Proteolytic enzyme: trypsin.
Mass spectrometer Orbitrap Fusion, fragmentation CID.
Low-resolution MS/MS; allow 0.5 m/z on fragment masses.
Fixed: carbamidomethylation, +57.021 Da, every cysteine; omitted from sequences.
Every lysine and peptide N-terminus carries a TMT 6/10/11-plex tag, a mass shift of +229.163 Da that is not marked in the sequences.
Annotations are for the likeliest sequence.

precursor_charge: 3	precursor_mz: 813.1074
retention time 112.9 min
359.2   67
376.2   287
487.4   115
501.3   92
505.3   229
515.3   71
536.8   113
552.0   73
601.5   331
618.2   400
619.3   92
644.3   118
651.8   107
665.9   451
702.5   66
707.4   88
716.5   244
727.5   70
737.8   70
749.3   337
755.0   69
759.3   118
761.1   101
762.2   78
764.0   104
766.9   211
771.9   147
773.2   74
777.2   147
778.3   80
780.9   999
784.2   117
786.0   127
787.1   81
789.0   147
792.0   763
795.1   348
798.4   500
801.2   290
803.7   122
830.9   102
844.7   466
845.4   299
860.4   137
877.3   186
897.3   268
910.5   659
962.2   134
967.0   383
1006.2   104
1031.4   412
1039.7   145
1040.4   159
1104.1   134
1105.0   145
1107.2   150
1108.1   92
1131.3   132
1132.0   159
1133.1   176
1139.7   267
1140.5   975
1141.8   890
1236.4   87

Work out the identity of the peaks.
y1 +K (376.2); y3 +IE (618.2); y4 +M (749.3); y5 +Q (877.3); y8 +ETE (1236.4); y11^2 +KAE (897.3); y12^2 +E (962.2); y14^2 +GV (1040.4); b3 +EGV (515.3); b4 +E (644.3); b5^2 +K (501.3); b6^2 +A (536.8); b7^2 +E (601.5); b8^2 +E (665.9); b9^2 +T (716.5); b10^2 +E (780.9); b11^2 +Q (844.7); b12^2 +M (910.5); b13^2 +I (967.0); b14^2 +E (1031.4); b9-18^2 (707.4); b10-18^2 (771.9); y3 iso1 (619.3)

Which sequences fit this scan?
EGVEKAEETEQMIEK
Reliability: 99%
Other candidates: n/a

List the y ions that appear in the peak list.
y1, y3, y4, y5, y8, y11, y12 and y14.

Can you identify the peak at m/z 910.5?
m/z 910.5 corresponds to b12^2, i.e. the first 12 residues (EGVEKAEETEQM), charge 2+.

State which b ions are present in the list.
b3, b4, b5, b6, b7, b8, b9, b10, b11, b12, b13 and b14.

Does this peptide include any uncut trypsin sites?
Cleavage was missed after K5, for a total of 1.